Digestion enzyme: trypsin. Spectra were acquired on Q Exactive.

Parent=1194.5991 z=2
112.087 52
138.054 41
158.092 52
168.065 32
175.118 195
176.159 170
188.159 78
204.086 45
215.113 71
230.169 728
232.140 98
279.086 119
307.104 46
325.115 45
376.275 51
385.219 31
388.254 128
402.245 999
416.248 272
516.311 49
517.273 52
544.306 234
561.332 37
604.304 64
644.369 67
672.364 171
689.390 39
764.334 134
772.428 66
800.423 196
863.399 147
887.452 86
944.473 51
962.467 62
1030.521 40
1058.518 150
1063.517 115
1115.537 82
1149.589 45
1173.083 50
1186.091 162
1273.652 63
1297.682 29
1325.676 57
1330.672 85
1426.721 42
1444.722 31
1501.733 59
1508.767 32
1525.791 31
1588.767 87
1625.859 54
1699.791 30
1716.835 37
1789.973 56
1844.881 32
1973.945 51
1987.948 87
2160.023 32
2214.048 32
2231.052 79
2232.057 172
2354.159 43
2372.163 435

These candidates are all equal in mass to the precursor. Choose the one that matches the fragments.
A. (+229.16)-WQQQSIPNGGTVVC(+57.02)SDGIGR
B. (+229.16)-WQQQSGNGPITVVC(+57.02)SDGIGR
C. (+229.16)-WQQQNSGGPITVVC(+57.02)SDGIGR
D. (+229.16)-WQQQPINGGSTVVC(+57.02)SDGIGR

Best fit: B
b and y ions matched to peaks: 22 for A, 27 for B, 24 for C and 20 for D.

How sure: 99%
Fragment assignments: 112.09 is imm R-NH3 | 158.09 is y1-NH3 | 175.12 is y1 | 215.11 is y2-NH3 | 230.17 is whole tag | 232.14 is y2 | 385.22 is y4-NH3 | 388.25 is a1 | 402.25 is y4 | 416.25 is b1 | 516.31 is a2 | 517.27 is y5 | 544.31 is b2 | 604.30 is y6 | 644.37 is a3 | 672.36 is b3 | 764.33 is y7 | 772.43 is a4 | 800.42 is b4 | 863.40 is y8 | 887.45 is b5 | 944.47 is b6 | 962.47 is y9 | 1030.52 is a7 | 1058.52 is b7 | 1063.52 is y10 | 1115.54 is b8 | 1186.09 is p-NH3++ | 1273.65 is y12 | 1297.68 is a10 | 1325.68 is b10 | 1330.67 is y13 | 1426.72 is b11 | 1444.72 is y14 | 1501.73 is y15 | 1508.77 is b12-NH3 | 1525.79 is b12 | 1588.77 is y16 | 1699.79 is y17-NH3 | 1716.84 is y17 | 1844.88 is y18